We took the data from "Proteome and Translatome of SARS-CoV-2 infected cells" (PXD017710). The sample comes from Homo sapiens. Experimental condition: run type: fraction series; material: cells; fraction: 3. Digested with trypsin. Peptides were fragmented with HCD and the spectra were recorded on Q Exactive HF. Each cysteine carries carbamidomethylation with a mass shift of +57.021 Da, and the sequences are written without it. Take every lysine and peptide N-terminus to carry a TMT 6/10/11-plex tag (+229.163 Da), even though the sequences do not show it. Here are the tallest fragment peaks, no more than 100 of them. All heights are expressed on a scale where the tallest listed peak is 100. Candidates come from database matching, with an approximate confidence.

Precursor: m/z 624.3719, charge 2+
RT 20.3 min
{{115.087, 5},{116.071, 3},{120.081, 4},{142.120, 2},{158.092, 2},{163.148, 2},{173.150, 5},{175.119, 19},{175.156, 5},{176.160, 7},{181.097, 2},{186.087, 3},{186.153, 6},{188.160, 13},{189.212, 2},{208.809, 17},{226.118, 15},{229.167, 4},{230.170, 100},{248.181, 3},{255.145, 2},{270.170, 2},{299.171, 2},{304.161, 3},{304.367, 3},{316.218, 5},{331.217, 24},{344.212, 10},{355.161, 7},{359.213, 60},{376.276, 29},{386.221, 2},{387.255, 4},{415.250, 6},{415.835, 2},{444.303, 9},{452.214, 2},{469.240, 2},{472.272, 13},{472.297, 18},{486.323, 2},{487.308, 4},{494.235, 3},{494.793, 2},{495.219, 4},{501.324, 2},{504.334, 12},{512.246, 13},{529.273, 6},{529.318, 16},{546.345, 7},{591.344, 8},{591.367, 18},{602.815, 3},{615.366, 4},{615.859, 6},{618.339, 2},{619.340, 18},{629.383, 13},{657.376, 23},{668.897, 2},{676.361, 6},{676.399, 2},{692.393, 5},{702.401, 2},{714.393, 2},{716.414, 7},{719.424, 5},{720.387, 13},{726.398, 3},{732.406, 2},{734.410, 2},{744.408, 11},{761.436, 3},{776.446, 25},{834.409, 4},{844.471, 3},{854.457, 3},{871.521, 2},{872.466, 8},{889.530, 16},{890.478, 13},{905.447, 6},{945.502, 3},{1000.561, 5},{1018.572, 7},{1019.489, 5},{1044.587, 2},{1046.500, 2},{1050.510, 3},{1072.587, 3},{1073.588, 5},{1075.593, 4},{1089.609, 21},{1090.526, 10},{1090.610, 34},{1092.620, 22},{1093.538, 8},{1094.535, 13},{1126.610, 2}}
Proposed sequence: ELGQSQK [99%]
Mods: only the fixed ones; Molecular formula: C48[13C]8H96N12[15N]2O17; Precursor error: +0.4 ppm; Intensity explained: 48%; Cleavages seen: 6 of 6; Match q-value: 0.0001; Species: Homo sapiens; Measured neutral mass: 1246.729 Da; Stretches of unproven order: none
Peak labels:
mz,ion
230.170,intact tag
299.171,internal-LGQ
331.217,a(1)
359.213,b(1)
376.276,y(1)
444.303,a(2)
472.297,b(2)
486.323,y(2)-H2O
487.308,y(2)-NH3
501.324,a(3)
504.334,y(2)
529.318,b(3)
591.367,y(3)
615.366,precursor-H2O++
615.859,precursor-NH3++
629.383,a(4)
657.376,b(4)
702.401,y(4)-NH3
716.414,a(5)
719.424,y(4)
726.398,b(5)-H2O
744.408,b(5)
776.446,y(5)
844.471,a(6)
854.457,b(6)-H2O
871.521,y(6)-H2O
872.466,b(6)
889.530,y(6)
Apparently also in the isolation window: NAGFTPQER, 2+, precursor 624.83. Ions: y(1) 175.119, y(2) 304.161, b(2) 415.250, b(3) 472.272, y(4) 529.273, b(4) 619.340, b(5) 720.387, y(7) 834.409, y(8) 905.447, b(7) 945.502